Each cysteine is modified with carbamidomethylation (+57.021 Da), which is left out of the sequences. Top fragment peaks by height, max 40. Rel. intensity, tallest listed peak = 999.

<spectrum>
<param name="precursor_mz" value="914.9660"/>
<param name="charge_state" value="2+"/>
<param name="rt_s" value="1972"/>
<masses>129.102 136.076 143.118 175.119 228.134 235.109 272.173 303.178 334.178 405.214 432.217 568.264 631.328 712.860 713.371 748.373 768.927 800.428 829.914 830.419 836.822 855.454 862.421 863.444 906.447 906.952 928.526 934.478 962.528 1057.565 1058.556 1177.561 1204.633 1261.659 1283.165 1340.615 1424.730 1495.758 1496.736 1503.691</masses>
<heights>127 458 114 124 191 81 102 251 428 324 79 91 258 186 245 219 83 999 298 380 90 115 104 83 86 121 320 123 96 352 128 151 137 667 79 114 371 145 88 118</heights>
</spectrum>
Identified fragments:
imm. Y 136.076
a2 143.118
y1 175.119
internal-YA 235.109
y2 303.178
b3 334.178
b4 405.214
y3 432.217
y11^2 631.328
y12^2 712.860
y13^2 748.373
y7 800.428
y14^2 829.914
y14^2 13C 830.419
precursor-NH3^2 906.447
precursor-NH3^2 13C 906.952
y8 928.526
y9 1057.565
y10 1204.633
y11 1261.659
y12 1424.730
y13 1495.758
Top candidate: GIYAYGFEKPSAIQ(+0.98)QR [probable]
Calculated mass: 1827.9155 Da
Cleavages seen: 11 of 15
Observed mass: 1827.917 Da
Residues the ladder does not order: G1-I2, P10-I13

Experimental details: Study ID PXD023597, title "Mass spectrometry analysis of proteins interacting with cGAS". The material is from Homo sapiens. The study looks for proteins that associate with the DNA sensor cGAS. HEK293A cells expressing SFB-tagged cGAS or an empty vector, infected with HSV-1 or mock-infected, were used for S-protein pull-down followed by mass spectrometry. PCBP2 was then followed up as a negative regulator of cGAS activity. Cell lysates immunoprecipitated with S-protein agarose; eluates separated by SDS-PAGE, whole lane cut into 2-mm slices, trypsin-digested, analysed by LC-MS/MS on an Orbitrap Elite; searched with Proteome Discoverer 2.3 against human UniProt. The sample: strain: HEK293A; material: cell lysate immunoprecipitate; extract: S-protein agarose pull-down, SDS-PAGE gel slices, trypsin digest. Proteins were digested with trypsin. The peptide ions were fragmented by HCD; the mass spectrometer was LTQ Orbitrap Elite.